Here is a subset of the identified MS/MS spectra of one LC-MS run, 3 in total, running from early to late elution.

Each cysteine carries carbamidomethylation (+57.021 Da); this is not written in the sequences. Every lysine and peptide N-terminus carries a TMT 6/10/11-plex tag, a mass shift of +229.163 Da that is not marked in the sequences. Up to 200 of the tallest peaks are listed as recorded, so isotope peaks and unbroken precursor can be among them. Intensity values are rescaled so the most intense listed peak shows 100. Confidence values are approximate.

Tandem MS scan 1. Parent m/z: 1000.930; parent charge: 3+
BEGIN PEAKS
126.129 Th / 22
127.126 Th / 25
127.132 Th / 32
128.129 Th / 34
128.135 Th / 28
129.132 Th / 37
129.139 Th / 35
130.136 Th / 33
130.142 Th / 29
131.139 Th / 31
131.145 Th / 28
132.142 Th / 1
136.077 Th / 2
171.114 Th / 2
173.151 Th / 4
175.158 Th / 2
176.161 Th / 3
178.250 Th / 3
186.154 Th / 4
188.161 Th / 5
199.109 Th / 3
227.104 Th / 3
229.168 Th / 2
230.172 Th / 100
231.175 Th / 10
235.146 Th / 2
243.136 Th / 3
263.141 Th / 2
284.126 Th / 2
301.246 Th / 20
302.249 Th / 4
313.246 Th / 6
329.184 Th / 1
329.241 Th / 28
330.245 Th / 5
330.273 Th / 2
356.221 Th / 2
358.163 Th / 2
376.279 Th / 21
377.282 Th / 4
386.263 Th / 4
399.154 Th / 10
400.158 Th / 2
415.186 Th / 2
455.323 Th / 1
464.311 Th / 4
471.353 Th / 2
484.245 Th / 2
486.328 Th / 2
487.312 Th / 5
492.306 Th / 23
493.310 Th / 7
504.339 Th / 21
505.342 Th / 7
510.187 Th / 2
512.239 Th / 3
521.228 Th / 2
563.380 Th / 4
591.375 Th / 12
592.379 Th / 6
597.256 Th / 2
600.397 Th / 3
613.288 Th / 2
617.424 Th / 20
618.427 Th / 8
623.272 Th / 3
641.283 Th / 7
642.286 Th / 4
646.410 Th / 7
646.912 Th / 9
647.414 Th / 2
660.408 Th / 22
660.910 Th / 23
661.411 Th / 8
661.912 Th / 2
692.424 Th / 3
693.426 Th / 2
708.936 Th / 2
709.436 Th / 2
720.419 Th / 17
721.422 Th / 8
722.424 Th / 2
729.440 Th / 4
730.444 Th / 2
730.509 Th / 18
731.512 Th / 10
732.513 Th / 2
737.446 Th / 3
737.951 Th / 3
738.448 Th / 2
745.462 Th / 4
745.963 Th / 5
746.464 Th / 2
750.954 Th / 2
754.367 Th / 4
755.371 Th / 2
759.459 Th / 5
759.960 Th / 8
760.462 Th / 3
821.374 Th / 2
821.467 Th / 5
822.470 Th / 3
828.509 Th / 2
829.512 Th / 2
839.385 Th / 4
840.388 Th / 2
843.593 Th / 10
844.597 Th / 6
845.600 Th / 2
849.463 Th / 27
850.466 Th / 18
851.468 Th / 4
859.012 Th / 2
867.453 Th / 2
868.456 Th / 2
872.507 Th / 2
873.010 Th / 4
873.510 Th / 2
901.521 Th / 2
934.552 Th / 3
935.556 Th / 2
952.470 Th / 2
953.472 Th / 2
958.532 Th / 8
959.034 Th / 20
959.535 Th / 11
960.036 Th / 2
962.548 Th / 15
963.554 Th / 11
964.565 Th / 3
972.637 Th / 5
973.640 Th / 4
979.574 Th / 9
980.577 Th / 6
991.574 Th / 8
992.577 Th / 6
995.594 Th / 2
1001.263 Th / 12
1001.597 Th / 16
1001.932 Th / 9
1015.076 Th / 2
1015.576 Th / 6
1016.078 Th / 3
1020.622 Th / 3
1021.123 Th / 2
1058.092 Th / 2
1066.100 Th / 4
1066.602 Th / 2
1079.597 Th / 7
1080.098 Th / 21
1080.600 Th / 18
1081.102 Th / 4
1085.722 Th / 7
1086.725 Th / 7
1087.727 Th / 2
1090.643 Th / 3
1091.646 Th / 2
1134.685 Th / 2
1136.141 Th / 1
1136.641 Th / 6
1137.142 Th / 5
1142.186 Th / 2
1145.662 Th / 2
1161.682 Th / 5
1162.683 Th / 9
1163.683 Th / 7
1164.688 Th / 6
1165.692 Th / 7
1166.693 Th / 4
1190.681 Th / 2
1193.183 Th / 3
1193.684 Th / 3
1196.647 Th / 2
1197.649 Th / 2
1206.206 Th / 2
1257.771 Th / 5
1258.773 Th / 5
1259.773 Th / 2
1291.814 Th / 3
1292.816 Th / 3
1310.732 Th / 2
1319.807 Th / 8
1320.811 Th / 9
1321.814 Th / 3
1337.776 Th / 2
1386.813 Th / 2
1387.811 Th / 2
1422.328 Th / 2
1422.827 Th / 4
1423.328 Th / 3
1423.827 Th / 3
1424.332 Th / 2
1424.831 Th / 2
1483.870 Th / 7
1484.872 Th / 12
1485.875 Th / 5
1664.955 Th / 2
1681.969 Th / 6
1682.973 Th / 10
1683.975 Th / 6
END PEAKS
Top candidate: VYVEELKPTPEGDLEILLQK
Confidence: firm, 99%
Close rivals: none close
Mods: only the fixed ones
Backbone bonds with an ion: 18 of 19
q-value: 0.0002
Peak labels:
| m/z | ion |
|---|---|
| 230.172 | tag ion |
| 129.132 | reporter |
| 129.139 | reporter |
| 128.129 | reporter |
| 130.136 | reporter |
| 127.132 | reporter |
| 131.139 | reporter |
| 130.142 | reporter |
| 128.135 | reporter |
| 131.145 | reporter |
| 329.241 | b1 |
| 849.463 | b5 |
| 127.126 | reporter |
| 660.910 | b7++ 13C |
| 492.306 | b2 |
| 660.408 | b7++ |
| 126.129 | reporter |
| 376.279 | y1 |
| 504.339 | y2 |
| 617.424 | y3 |
| 301.246 | a1 |
| 850.466 | b5 13C |
| 730.509 | y4 |
| 720.419 | b4 |
| 962.548 | b6 |
| 591.375 | b3 |
| 1484.872 | y11 13C |
| 963.554 | b6 13C |
| 1682.973 | y13 13C |
| 399.154 | int PEGD |
| 731.512 | y4 13C |
| 843.593 | y5 |
| 231.175 | tag ion 13C |
| 1320.811 | b7 13C |
| 759.960 | b9++ 13C |
| 661.411 | b7++ 13C2 |
| 1319.807 | b7 |
| 618.427 | y3 13C |
| 958.532 | b13++ |
| 721.422 | b4 13C |
| 1086.725 | y7 13C |
| 1085.722 | y7 |
| 1079.597 | b15++ |
| 505.342 | y2 13C |
| 641.283 | int PEGDLE |
| 1483.870 | y11 |
| 493.310 | b2 13C |
| 1683.975 | y13 13C2 |
| 1681.969 | y13 |
| 592.379 | b3 13C |
| 844.597 | y5 13C |
| 759.459 | b9++ |
| 330.245 | b1 13C |
| 1485.875 | y11 13C2 |
| 972.637 | y6 |
| 821.467 | a5 |
| 1257.771 | y9 |
| 1258.773 | y9 13C |
| 487.312 | y2-NH3 |
| 563.380 | a3 |
| 873.010 | b11++ 13C |
| 377.282 | y1 13C |
| 851.468 | b5 13C2 |
| 464.311 | a2 |
| 642.286 | int PEGDLE 13C |
| 729.440 | int EELK |
| 302.249 | a1 13C |
| 973.640 | y6 13C |
| 964.565 | b6 13C2 |
| 760.462 | b9++ 13C2 |
| 600.397 | y3-NH3 |
| 1321.814 | b7 13C2 |
| 243.136 | int EL |
| 822.470 | a5 13C |
| 512.239 | int PEGDL |
| 227.104 | int PE |
| 199.109 | int PT |
| 1291.814 | a7 |
| 1292.816 | a7 13C |
| 692.424 | a4 |
| 934.552 | a6 |
| 709.436 | b8++ 13C |
| 597.256 | int PTPEGD |
| 1087.727 | y7 13C2 |
| 284.126 | int PEG |
| 356.221 | int LEI |
| 872.507 | b11++ |
| 471.353 | int LK |
| 935.556 | a6 13C |
| 415.186 | int EGDL |
| 1015.076 | b14++ |
| 400.158 | int PEGD 13C |
| 1387.811 | y10 13C |
| 873.510 | b11++ 13C2 |
| 521.228 | int YVEE |
| 235.146 | int YV-CO |
| 661.912 | b7++ 13C3 |
| 358.163 | int VEE |
| 1664.955 | y13-NH3 |
| 732.513 | y4 13C2 |
| 486.328 | y2-H2O |
| 263.141 | int YV |
| 693.426 | a4 13C |
| 722.424 | b4 13C2 |
| 136.077 | imm. Y |
| 171.114 | int PT-CO |
| 730.444 | int EELK 13C |
| 708.936 | b8++ |
| 1386.813 | y10 |
| 1259.773 | y9 13C2 |
| 845.600 | y5 13C2 |
| 132.142 | reporter 13C |
| 1136.141 | b16++ |
| 455.323 | int KP |

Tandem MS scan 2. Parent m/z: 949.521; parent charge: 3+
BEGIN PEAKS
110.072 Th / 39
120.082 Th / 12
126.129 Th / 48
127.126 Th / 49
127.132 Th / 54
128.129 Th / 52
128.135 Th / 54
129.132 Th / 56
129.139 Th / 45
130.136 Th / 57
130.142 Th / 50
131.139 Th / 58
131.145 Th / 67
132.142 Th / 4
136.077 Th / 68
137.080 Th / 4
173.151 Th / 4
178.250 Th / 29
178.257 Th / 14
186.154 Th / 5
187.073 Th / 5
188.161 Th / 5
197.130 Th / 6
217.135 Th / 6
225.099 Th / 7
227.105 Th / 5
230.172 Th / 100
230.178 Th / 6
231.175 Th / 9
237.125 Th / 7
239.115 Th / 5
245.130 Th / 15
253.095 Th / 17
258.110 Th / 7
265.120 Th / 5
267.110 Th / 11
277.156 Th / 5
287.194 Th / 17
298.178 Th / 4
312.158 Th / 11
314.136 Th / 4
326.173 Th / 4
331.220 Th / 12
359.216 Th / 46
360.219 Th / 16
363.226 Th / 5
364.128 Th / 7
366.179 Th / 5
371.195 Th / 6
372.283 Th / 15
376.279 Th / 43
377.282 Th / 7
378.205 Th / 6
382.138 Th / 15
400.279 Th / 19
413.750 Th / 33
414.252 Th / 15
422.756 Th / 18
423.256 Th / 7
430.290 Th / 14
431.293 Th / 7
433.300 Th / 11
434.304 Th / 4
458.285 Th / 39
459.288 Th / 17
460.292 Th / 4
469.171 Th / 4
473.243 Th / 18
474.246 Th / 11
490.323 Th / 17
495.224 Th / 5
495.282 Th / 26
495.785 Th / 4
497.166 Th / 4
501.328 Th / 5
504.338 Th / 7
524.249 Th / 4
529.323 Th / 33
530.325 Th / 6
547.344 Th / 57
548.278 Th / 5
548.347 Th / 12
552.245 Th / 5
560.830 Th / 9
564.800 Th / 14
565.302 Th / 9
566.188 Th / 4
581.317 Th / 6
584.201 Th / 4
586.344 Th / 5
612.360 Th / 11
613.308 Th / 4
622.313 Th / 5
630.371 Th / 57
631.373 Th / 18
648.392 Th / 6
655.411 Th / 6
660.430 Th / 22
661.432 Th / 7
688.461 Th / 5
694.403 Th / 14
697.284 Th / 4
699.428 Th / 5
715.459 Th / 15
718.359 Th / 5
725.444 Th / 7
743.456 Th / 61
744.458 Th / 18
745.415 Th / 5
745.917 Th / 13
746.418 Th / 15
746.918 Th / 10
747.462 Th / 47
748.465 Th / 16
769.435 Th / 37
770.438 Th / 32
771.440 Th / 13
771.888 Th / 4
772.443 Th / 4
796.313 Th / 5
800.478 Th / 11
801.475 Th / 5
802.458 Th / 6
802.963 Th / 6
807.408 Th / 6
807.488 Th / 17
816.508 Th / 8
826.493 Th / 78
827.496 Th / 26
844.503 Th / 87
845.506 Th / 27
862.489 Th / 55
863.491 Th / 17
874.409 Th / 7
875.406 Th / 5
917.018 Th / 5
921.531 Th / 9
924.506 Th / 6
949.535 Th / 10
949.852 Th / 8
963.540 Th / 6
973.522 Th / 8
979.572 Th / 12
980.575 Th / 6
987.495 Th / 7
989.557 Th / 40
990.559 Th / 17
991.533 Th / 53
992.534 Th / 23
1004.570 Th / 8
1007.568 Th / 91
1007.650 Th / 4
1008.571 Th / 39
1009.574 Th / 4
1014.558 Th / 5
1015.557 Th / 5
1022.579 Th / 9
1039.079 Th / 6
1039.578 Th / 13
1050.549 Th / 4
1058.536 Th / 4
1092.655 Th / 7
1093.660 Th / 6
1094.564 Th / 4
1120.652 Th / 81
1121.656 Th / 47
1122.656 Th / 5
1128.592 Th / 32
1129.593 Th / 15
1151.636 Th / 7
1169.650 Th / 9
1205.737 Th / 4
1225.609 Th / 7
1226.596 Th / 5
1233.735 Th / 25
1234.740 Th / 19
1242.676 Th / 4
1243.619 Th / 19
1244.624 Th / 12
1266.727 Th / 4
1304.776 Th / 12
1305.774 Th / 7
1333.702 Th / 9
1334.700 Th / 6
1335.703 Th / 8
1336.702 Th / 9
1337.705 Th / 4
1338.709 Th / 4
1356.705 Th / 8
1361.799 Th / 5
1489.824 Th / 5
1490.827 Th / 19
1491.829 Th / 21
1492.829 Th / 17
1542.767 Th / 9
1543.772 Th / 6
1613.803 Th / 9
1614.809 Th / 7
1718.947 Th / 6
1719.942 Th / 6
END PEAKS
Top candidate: GIETITYLIAGEIDHEDSLGNK
Confidence: firm, 99%
Close rivals: none close
Mods: only the fixed ones
Backbone bonds with an ion: 21 of 21
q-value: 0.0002
Peak labels:
| m/z | ion |
|---|---|
| 230.172 | tag ion |
| 1007.568 | b7 |
| 844.503 | b6 |
| 1120.652 | b8 |
| 826.493 | b6-H2O |
| 136.077 | imm. Y |
| 131.145 | reporter |
| 743.456 | b5 |
| 131.139 | reporter |
| 130.136 | reporter |
| 547.344 | y3 |
| 630.371 | b4 |
| 129.132 | reporter |
| 862.489 | y6 |
| 128.135 | reporter |
| 127.132 | reporter |
| 991.533 | y7 |
| 128.129 | reporter |
| 130.142 | reporter |
| 127.126 | reporter |
| 126.129 | reporter |
| 1121.656 | b8 13C |
| 747.462 | y5 |
| 129.139 | reporter |
| 376.279 | y1 |
| 989.557 | b7-H2O |
| 110.072 | imm. H |
| 1008.571 | b7 13C |
| 529.323 | b3 |
| 1128.592 | y8 |
| 845.506 | b6 13C |
| 827.496 | b6-H2O 13C |
| 1233.735 | b9 |
| 992.534 | y7 13C |
| 660.430 | y4 |
| 400.279 | b2 |
| 1243.619 | y9 |
| 1234.740 | b9 13C |
| 631.373 | b4 13C |
| 744.458 | b5 13C |
| 863.491 | y6 13C |
| 990.559 | b7-H2O 13C |
| 253.095 | int DH |
| 287.194 | b1 |
| 490.323 | y2 |
| 748.465 | y5 13C |
| 382.138 | int DHE |
| 1129.593 | y8 13C |
| 715.459 | a5 |
| 372.283 | a2 |
| 564.800 | y8++ |
| 1304.776 | b10 |
| 979.572 | a7 |
| 1244.624 | y9 13C |
| 548.347 | y3 13C |
| 612.360 | b4-H2O |
| 267.110 | int HE |
| 1613.803 | y13 |
| 231.175 | tag ion 13C |
| 565.302 | y8++ 13C |
| 1542.767 | y12 |
| 1356.705 | y10 |
| 973.522 | y7-H2O |
| 816.508 | a6 |
| 225.099 | int DH-CO |
| 1092.655 | a8 |
| 258.110 | int AGE |
| 725.444 | b5-H2O |
| 1305.774 | b10 13C |
| 364.128 | int DHE-H2O |
| 377.282 | y1 13C |
| 1225.609 | y9-H2O |
| 237.125 | int TY-CO |
| 661.432 | y4 13C |
| 1614.809 | y13 13C |
| 1543.772 | y12 13C |
| 980.575 | a7 13C |
| 1719.942 | b14 13C |
| 1718.947 | b14 |
| 378.205 | int ITY |
| 1093.660 | a8 13C |
| 371.195 | int IAGE |
| 530.325 | b3 13C |
| 807.408 | y13++ |
| 501.328 | a3 |
| 277.156 | int YL |
| 265.120 | int TY |
| 187.073 | int GE |
| 239.115 | int HE-CO |
| 1361.799 | b11 |
| 366.179 | int IDH |
| 622.313 | y9++ |
| 495.224 | int EIDH |
| 1226.596 | y9-NH3 |
| 1122.656 | b8 13C2 |
| 137.080 | imm. Y 13C |
| 497.166 | int DHED |
| 132.142 | reporter 13C |
| 469.171 | int HEDS |
| 613.308 | y9-H2O++ |
| 1009.574 | b7 13C2 |
| 771.888 | y12++ |
| 1205.737 | a9 |
| 1050.549 | b17++ |

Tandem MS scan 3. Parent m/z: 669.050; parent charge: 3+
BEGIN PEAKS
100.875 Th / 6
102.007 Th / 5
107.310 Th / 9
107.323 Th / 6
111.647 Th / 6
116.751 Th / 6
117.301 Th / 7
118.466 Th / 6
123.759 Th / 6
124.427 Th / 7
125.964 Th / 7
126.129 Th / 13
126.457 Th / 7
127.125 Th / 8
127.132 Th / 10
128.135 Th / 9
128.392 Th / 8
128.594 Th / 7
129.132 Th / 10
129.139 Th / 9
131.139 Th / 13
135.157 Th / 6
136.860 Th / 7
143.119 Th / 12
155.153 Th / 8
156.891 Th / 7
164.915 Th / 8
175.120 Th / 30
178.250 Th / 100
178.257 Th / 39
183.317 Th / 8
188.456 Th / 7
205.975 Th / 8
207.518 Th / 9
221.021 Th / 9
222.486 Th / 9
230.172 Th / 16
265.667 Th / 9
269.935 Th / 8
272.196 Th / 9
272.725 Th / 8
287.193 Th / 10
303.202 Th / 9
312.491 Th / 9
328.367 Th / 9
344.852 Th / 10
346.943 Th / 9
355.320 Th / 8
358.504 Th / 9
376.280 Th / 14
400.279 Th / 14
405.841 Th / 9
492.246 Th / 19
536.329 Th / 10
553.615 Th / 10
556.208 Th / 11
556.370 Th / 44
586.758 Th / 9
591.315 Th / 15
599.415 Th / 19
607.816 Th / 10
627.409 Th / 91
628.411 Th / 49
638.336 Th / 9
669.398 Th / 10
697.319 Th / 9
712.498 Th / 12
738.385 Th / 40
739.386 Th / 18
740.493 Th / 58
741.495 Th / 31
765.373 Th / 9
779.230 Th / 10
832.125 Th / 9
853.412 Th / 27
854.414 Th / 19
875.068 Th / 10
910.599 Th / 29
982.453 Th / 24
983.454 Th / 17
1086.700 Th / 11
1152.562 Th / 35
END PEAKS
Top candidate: GLVGAILGIEDFVTTDR
Confidence: firm, 99%
Close rivals: none close
Mods: only the fixed ones
Backbone bonds with an ion: 13 of 16
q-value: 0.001
Peak labels:
| m/z | ion |
|---|---|
| 627.409 | b5 |
| 740.493 | b6 |
| 628.411 | b5 13C |
| 556.370 | b4 |
| 738.385 | y6 |
| 1152.562 | y10 |
| 741.495 | b6 13C |
| 175.120 | y1 |
| 910.599 | b8 |
| 853.412 | y7 |
| 982.453 | y8 |
| 854.414 | y7 13C |
| 599.415 | a5 |
| 492.246 | y4 |
| 739.386 | y6 13C |
| 983.454 | y8 13C |
| 230.172 | tag ion |
| 591.315 | y5 |
| 400.279 | b2 |
| 131.139 | reporter |
| 126.129 | reporter |
| 712.498 | a6 |
| 129.132 | reporter |
| 287.193 | b1 |
| 127.132 | reporter |
| 129.139 | reporter |
| 128.135 | reporter |
| 127.125 | reporter |

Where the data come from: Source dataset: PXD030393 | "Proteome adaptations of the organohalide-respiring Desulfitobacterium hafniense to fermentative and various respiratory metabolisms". This sample is of Desulfitobacterium hafniense DCB-2 origin. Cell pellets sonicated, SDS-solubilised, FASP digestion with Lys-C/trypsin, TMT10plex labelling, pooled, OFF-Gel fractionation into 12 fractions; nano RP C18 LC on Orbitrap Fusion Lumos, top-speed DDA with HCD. Sample details: strain: DCB-2; material: cells; extract: OFF-Gel peptide fraction; fraction: 01. Digestion protease: trypsin. Instrument and fragmentation method: Orbitrap Fusion Lumos, HCD.